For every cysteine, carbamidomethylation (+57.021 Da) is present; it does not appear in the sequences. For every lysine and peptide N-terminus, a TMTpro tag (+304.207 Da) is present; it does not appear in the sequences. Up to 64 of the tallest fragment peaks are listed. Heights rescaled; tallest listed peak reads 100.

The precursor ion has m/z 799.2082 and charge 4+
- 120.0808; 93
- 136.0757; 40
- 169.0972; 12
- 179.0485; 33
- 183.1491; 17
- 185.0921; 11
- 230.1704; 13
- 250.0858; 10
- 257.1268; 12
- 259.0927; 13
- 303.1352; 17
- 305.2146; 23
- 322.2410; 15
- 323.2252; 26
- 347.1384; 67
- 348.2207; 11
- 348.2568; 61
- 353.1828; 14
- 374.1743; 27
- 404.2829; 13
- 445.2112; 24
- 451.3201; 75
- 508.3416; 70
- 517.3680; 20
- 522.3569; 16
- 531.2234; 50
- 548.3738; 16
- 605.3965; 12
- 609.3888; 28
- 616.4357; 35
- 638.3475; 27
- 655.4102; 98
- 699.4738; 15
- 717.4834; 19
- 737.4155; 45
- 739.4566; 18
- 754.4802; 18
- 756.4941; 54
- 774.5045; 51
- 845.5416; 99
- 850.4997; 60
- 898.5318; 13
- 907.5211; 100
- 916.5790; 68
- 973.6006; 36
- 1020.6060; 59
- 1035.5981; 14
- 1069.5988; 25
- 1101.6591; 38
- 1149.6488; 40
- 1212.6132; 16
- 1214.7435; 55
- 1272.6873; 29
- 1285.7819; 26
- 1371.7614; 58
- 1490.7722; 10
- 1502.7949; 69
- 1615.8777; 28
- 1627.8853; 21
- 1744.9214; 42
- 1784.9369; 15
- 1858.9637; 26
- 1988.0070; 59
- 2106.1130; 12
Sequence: VLVTGAAGQIAYSLLYSIGNGSVFGK
Reliability: secure
PTMs: only the fixed ones
Molecular formula: C135[13C]14H239N31[15N]4O41
Error: -0.2 ppm
Intensity explained: 45%
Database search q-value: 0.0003
Organism: Rattus norvegicus
Neutral mass: 3192.804 Da
Assigned peaks: 120.0808 = immonium F | 136.0757 = immonium Y | 257.1268 = internal AGQ | 305.2146 = whole tag | 404.2829 = b(1) | 451.3201 = y(1) | 508.3416 = y(2) | 517.3680 = b(2) | 616.4357 = b(3) | 655.4102 = y(3) | 699.4738 = b(4)-H2O | 717.4834 = b(4) | 754.4802 = y(4) | 756.4941 = b(5)-H2O | 774.5045 = b(5) | 845.5416 = b(6) | 898.5318 = y(6) | 916.5790 = b(7) | 973.6006 = b(8) | 1069.5988 = y(8) | 1101.6591 = b(9) | 1214.7435 = b(10) | 1285.7819 = b(11)

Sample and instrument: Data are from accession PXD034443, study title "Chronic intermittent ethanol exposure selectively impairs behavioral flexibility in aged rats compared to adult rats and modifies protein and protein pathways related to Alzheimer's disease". In terms of species, the sample is from Rattus norvegicus. Experimental condition: material: hippocampus; time: aged (70 weeks old at start); tmt mix: ethanol gavage and water gavage rats; fraction: 21. Enzymatic digestion was performed using trypsin. Recorded on Q Exactive HF.